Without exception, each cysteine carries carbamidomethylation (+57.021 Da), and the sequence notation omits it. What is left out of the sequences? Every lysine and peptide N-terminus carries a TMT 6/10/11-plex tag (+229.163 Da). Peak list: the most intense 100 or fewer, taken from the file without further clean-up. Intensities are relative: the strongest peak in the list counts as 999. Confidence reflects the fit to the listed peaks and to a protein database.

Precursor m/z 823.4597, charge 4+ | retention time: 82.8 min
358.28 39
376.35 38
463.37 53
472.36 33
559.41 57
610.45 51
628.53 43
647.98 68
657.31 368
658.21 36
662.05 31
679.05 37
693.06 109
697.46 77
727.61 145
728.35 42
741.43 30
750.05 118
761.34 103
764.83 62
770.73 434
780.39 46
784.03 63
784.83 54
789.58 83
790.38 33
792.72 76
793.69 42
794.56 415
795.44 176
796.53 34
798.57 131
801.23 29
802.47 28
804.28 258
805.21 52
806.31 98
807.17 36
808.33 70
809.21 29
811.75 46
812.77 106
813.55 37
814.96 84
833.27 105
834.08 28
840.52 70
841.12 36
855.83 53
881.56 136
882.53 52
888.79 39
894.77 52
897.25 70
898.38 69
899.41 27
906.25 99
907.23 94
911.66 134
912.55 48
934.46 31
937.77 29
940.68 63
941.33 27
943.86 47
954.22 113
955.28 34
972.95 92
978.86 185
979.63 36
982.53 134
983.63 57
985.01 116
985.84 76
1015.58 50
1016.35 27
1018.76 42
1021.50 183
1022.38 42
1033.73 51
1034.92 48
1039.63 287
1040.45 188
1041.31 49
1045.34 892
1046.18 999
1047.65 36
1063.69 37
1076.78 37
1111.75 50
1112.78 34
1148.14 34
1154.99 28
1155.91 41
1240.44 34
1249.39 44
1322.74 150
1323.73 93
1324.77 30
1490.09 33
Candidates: {"QNSPAGNKENIKPNETSPSFSK": "99%"}
PTMs: only the fixed ones; Molecular formula: C132[13C]16H240N34[15N]4O45; Monoisotopic mass: 3289.8078 Da; Error: +0.6 ppm; Explained intensity: 42%; Protein: Ataxin-2 (ATXN2, Q99700); Order not fixed by the main ion series: P4-K8
Labelled peaks: 376.35 is y_1+; 463.37 is y_2+; 472.36 is b_2+; 559.41 is b_3+; 610.45 is y_3+; 657.31 is b_12+++; 693.06 is b_9++; 697.46 is y_4+; 727.61 is b_14+++ or b_5+; 750.05 is b_10++; 770.73 is b_15+++; 794.56 is y_5+; 795.44 is y_5+ M+1; 804.28 is b_16+++; 806.31 is b_11++; 833.27 is b_17+++; 840.52 is y_11++; 881.56 is y_6+; 882.53 is y_6+ M+1; 897.25 is y_12++; 911.66 is y_19+++; 954.22 is y_13++; 978.86 is y_21+++; 982.53 is y_7+; 983.63 is y_7+ M+1; 985.01 is b_12++; 1018.76 is y_14++; 1033.73 is b_13++; 1111.75 is y_8+; 1112.78 is y_8+ M+1; 1249.39 is b_17++; 1322.74 is y_10+; 1323.73 is y_10+ M+1

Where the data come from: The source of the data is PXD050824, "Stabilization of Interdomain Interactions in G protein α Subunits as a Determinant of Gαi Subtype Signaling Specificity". The origin of the sample is Homo sapiens. The peptides result from digestion with trypsin. Instrument and fragmentation method: Orbitrap Fusion, CID. Expect fragment mass errors of up to 0.5 m/z.